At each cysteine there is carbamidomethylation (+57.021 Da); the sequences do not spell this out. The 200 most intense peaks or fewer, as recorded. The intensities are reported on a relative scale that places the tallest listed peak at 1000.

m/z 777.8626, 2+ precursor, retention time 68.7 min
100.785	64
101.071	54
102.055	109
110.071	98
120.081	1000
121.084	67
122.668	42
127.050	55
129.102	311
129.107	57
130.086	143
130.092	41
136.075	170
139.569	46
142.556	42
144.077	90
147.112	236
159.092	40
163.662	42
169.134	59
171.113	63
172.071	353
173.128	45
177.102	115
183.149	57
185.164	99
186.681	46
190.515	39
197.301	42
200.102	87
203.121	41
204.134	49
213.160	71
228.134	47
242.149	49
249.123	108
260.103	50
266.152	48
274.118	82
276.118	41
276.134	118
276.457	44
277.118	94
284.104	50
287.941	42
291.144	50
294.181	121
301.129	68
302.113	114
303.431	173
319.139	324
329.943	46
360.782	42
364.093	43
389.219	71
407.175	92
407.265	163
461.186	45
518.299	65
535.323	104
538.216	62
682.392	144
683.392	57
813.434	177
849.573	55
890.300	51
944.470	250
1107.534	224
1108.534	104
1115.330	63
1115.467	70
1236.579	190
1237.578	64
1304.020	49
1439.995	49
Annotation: y1 = 147.112 | y2 = 294.181 | y3 = 407.265 | y4 = 535.323 | y5 = 682.392 | y6 = 813.434 | y7 = 944.470 | y8 = 1107.534 | y9 = 1236.579 | b2 = 172.071 | b3 = 319.139 | y1-H2O = 129.102 | y1-NH3 = 130.086 | y4-NH3 = 518.299 | b3-H2O = 301.129 | b3-NH3 = 302.113 | a2 = 144.077 | a3 = 291.144 | int QL = 242.149 | int FE-CO = 249.123 | int FQ = 276.134 | int FE = 277.118 | int FQL = 389.219 | int MFQ = 407.175 | int MMFQ = 538.216 | Imm-Q = 101.071 | Imm-E = 102.055 | Imm-F = 120.081 | Imm-Y = 136.075 | Imm-F iso1 = 121.084 | y5 iso1 = 683.392 | y8 iso1 = 1108.534 | y9 iso1 = 1237.578
Top candidate: NGFEYMMFQLFK
Match confidence: confident
Modified residues: none; Formula: C74H103N15O18S2; Explained intensity: 69%; Cleavages seen: 10 of 11; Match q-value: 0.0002

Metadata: Enzymatic digestion was performed using trypsin. Source instrument: Q Exactive HF-X.